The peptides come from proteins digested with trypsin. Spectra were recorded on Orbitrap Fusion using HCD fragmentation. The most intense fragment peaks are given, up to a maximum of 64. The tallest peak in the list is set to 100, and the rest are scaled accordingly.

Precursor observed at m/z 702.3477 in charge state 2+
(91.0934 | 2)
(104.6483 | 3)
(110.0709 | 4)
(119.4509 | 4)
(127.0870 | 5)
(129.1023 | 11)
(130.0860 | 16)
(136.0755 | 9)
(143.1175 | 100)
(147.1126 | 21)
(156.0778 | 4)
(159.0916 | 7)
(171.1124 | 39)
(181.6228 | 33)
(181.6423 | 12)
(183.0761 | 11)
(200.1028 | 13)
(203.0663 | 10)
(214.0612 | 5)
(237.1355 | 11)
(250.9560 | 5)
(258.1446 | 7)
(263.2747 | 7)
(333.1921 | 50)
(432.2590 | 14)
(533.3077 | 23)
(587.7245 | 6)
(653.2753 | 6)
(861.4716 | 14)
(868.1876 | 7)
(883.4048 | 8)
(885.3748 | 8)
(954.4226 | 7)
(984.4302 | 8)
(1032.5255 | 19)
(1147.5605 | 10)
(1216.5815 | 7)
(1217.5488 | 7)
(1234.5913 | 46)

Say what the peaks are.
y1 (147.1126), y2 (333.1921), y3 (432.2590), y4 (533.3077), b2 (171.1124), b3 (258.1446), y1-18 (129.1023), y1-17 (130.0860), b10-18 (954.4226), a2 (143.1175), internal SD (203.0663), immonium W (159.0916)

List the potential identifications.
1. AVSDGNNNVTVWK	very high, 99%